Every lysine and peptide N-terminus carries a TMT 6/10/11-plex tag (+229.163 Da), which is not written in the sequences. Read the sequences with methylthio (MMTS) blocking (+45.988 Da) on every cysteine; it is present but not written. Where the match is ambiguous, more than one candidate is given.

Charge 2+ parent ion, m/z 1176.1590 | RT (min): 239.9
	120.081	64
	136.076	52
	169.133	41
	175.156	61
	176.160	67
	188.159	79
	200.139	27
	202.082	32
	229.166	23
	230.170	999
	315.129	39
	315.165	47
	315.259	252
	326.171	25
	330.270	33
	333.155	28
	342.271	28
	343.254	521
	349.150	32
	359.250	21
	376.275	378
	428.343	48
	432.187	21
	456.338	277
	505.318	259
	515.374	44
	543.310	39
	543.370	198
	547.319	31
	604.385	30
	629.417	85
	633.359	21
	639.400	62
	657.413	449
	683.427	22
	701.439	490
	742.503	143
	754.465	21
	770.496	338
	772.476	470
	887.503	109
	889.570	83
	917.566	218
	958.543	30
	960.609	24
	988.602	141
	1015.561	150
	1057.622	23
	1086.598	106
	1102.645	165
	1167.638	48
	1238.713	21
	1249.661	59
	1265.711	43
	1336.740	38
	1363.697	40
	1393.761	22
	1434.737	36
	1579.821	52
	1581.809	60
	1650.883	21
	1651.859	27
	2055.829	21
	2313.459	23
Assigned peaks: 376.275 = y1; 505.318 = y2; 604.385 = y3; 701.439 = y4; 772.476 = y5; 887.503 = y6; 958.543 = y7; 1015.561 = y8; 1086.598 = y9; 1249.661 = y10; 1363.697 = y11; 1434.737 = y12; 1581.809 = y13; 343.254 = b1; 456.338 = b2; 543.370 = b3; 657.413 = b4; 770.496 = b5; 917.566 = b6; 988.602 = b7; 1102.645 = b8; 1265.711 = b9; 1336.740 = b10; 1393.761 = b11; 1579.821 = b13; 359.250 = y1-NH3; 683.427 = y4-H2O; 754.465 = y5-H2O; 639.400 = b4-H2O; 315.259 = a1; 428.343 = a2; 515.374 = a3; 629.417 = a4; 742.503 = a5; 889.570 = a6; 960.609 = a7; 1167.638 = precursor-NH3^2; 202.082 = int SN; 315.129 = int AGAD; 315.165 = int LSN; 326.171 = int PVE; 333.155 = int FAN; 349.150 = int ANY; 120.081 = Imm-F; 136.076 = Imm-Y; 230.170 = whole tag
Peptide call: LLSNLFANYAGADAPVEK (prob. 0.99)
Mods: only the fixed ones; Formula: C102[13C]8H173N23[15N]2O31; Calculated mass: 2350.2938 Da; Error: +4.1 ppm; Intensity explained: 92%; Backbone bonds with an ion: 17 of 17; Observed mass: 2350.303 Da; Order not shown by the fragments: none

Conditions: Organism: Oryctolagus cuniculus. Recorded for this sample: strain: New Zealand White; material: left ventricular myocardium; tmt channels: daunorubicin-treated and saline control, 3 animals each. The digesting enzyme was trypsin. Note that the data were acquired on Q Exactive with HCD fragmentation.